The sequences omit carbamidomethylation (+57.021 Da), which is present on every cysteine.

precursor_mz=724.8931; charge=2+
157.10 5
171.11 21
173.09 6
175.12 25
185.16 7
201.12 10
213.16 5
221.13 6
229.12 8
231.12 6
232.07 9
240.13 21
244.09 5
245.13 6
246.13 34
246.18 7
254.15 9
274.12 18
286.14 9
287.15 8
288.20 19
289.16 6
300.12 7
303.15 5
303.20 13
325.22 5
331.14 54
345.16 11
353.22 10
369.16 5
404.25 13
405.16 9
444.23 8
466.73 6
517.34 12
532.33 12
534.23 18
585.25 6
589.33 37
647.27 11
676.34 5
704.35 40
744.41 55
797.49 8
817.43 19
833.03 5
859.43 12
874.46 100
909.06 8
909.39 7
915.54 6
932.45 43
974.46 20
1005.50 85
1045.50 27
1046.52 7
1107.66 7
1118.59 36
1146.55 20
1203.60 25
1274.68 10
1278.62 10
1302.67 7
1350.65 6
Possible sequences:
1) FRDDGILDLTGVK: 0.99
Calculated monoisotopic mass: 1447.7671 Da | Intensity explained: 16% | Bond coverage: 6 of 12 | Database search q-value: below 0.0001 | Taxon: Ruegeria pomeroyi | Measured neutral mass: 1447.772 Da | Order not shown by the fragments: F1-D4, G5-D8
Annotation: y2 (246.18), y3 (303.20), y4 (404.25), y5 (517.34), y9 (915.54), b4 (534.23), b8 (932.45), b8++ (466.73), b11 (1203.60), b12 (1302.67), b2-NH3 (287.15), a12 (1274.68)
Probably co-isolated: VACLMGIDATELR (2+), giving b2 (171.11), y1 (175.12), y2 (288.20), b3 (331.14), b4 (444.23), y5 (589.33), y6 (704.35), y8 (874.46), y9 (1005.50), y10 (1118.59), y11 (1278.62)

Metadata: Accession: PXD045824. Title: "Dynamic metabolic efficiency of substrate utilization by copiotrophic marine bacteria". Species listed for the study: Alteromonas macleodii and Ruegeria pomeroyi DSS-3. The sample: strain: DSS-3; material: cells; medium: acetate. The protease here was trypsin. The peptides were measured on Orbitrap Fusion.